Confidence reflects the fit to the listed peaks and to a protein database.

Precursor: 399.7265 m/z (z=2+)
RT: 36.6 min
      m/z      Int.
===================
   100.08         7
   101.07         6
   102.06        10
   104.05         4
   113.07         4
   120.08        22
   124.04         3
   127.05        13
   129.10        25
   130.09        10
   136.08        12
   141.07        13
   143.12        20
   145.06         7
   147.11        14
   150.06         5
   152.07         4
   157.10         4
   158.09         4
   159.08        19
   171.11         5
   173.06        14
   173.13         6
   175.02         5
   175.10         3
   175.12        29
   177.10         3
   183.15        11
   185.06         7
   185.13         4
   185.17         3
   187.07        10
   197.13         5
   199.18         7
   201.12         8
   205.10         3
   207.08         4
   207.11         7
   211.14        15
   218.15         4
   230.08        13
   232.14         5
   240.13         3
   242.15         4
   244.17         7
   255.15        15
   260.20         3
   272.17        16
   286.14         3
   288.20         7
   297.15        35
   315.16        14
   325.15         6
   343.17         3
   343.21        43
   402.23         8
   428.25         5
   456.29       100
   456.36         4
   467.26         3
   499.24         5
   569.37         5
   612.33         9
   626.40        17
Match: GDGLLAPR - 99%
Modifications: none | Formula: C34H59N11O11 | Precursor error: -1.4 ppm | Share of listed intensity explained: 39% | Bond coverage: 6 of 7 | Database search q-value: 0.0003 | Source protein: Rhodanese domain-containing protein (Mp_5g13200, A0AAF6BHV6) | Position in protein: 217-224 | Observed mass: 797.438 Da
Peak assignments:
145.06 a2
158.09 y1-NH3
173.06 b2
175.12 y1
230.08 b3
255.15 y2-NH3
272.17 y2
286.14 DGL internal
325.15 b4-H2O
343.21 y3
456.29 y4
569.37 y5
626.40 y6

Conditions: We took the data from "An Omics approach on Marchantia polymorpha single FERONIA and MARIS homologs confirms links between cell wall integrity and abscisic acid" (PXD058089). The sample under study is from Marchantia polymorpha. Conditions of this sample: run type: fraction series; material: thallus with rhizoids; pooled conditions: Tak-1, Tak-2, Mpfer-1, Mpmri-1; extract: strong cation exchange fractionation; fraction: SCX fraction 6. Digestion enzyme: trypsin. Spectra were acquired by HCD fragmentation; the instrument was Q Exactive Plus.